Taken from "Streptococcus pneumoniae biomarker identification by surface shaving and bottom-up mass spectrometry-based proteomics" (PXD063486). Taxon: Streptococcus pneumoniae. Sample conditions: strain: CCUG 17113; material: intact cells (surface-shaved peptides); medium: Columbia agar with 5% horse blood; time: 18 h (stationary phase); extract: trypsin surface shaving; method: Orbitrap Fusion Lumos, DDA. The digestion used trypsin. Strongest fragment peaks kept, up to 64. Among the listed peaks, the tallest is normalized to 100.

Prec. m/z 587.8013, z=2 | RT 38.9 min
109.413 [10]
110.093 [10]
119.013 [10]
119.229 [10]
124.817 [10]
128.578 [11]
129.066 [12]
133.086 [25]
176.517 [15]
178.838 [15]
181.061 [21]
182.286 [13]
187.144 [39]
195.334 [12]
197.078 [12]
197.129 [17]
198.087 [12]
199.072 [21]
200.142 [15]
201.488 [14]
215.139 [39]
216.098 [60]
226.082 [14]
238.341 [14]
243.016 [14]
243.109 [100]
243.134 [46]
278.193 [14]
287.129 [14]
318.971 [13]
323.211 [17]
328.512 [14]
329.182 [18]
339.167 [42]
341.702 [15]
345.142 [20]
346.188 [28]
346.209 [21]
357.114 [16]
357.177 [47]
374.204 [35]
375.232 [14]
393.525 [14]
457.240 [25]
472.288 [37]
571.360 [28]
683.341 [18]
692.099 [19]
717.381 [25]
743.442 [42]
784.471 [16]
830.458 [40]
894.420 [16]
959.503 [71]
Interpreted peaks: 959.503 y8; 216.098 b2; 830.458 y7; 717.381 y6; 199.072 b2-NH3; 345.142 b3; 198.087 b2-H2O
Possible identities:
* SQELEEQLAK - 0.85
Molecular formula: C49H83N13O20 | Calculated mass: 1173.5877 Da | Mass error: +0.3 ppm | Cleavages seen: 3 of 9 | Order not fixed by the main ion series: S1-Q2, E5-K10